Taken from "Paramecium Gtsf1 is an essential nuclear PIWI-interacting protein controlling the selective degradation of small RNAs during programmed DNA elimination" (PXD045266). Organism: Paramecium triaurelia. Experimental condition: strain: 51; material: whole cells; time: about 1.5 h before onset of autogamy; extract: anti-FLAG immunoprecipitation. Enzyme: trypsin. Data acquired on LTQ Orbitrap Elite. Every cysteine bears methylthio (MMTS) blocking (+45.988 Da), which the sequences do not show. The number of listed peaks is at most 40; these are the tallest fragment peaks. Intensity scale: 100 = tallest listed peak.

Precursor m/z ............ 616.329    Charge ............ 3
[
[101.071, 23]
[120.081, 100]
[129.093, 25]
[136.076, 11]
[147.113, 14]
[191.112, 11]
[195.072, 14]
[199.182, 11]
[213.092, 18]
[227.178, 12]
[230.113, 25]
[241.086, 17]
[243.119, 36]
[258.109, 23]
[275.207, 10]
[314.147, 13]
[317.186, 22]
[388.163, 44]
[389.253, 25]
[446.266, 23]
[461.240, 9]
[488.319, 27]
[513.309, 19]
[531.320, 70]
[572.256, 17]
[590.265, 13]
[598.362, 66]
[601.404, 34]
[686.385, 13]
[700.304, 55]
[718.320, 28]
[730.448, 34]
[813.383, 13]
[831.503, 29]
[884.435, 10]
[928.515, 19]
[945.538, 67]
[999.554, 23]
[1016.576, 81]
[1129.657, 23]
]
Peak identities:
y1: 147.113
y2: 275.207
y3: 389.253
y4: 488.319
y5: 601.404
y6: 730.448
y7: 831.503
y8: 945.538
y9: 1016.576
y10: 1129.657
y12++: 686.385
b2: 258.109
b5: 590.265
b6: 718.320
y8-NH3: 928.515
y9-NH3: 999.554
b2-NH3: 241.086
b6-H2O: 700.304
b7-H2O: 813.383
b8-H2O: 884.435
a1: 101.071
a2: 230.113
internal ANQ: 314.147
imm. F: 120.081
Proposed sequence: QEFANQLANTEIVNKK 99%
Modified residues: none | Formula: C80H131N23O27 | Intensity explained: 64% | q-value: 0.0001 | Protein: Uncharacterized protein (PSON_ATCC_30995.1.T0880154, A0A8S1PVU4) | Position in protein: 310-325 | Stretches of unproven order: Q1-E2, F3-A4